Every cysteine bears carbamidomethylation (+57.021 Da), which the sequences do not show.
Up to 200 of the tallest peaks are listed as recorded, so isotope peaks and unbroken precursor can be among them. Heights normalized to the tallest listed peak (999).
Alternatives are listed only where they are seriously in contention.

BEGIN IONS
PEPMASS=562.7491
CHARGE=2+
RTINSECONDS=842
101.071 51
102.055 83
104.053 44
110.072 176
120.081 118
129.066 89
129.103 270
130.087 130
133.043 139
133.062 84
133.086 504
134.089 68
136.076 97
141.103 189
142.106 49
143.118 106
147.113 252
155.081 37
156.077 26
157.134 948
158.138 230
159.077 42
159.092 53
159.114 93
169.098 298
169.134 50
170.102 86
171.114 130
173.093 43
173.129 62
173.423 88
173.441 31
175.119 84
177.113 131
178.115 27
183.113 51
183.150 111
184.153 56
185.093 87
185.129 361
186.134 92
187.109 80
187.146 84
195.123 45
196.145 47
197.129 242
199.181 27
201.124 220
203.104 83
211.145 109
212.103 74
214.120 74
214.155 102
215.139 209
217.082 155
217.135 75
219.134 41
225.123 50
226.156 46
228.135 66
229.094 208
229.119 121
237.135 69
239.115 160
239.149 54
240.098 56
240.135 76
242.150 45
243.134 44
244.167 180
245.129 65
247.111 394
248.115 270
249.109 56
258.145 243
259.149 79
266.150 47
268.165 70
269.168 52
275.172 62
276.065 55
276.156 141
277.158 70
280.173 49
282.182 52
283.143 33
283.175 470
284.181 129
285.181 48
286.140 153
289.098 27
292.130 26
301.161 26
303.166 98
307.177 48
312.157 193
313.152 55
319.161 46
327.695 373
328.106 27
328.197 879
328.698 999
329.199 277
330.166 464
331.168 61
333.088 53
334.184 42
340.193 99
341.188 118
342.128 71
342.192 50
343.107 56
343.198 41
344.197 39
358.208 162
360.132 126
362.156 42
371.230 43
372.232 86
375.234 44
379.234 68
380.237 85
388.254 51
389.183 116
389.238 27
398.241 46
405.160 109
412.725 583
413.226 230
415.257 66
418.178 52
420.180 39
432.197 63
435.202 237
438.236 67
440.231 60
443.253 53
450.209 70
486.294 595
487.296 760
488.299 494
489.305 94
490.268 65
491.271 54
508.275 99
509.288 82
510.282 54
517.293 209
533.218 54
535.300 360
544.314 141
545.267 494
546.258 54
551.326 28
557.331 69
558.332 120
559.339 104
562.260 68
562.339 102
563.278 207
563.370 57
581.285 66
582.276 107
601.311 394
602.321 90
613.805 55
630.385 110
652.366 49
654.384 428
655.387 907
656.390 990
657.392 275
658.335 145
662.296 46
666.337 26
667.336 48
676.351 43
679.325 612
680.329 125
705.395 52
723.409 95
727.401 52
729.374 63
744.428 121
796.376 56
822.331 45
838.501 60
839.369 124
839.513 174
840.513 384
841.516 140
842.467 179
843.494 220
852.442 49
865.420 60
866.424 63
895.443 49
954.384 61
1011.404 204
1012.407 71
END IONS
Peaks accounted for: y1 +K at 147.113, y2 +Q at 275.172, y3 +C at 435.202, y4 +F at 582.276, y5 +P at 679.325, y6²⁺ +C at 420.180, y7 +D at 954.384, y8 +G at 1011.404, b2 +LG at 171.114, b3 +D at 286.140, y1-H2O at 129.103, y1-NH3 at 130.087, y3-NH3 at 418.178, y5-NH3 at 662.296, y6-NH3 at 822.331, a2 at 143.118, a3 at 258.145, imm Q at 101.071, imm F at 120.081, imm C(cam) at 133.043, a3 iso1 at 259.149, y5 iso1 at 680.329, y8 iso1 at 1012.407
What it could be:
1. LGDCPFCQK 90%
PTMs: only the fixed ones
Bond coverage: 8 of 8
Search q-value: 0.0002
Observed mass: 1123.484 Da

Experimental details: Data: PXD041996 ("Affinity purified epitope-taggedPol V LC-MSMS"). Sample origin: Arabidopsis thaliana. Sample conditions: strain: T87 cell line; material: cultured cells; genotype: stably expressing 3xFLAG-10xHis-NRPE1 and GFP; extract: anti-FLAG affinity purified Pol V complex; medium: JPL3 medium. Proteolysis was carried out with trypsin. Instrument used: Q Exactive. Fragmentation used: HCD.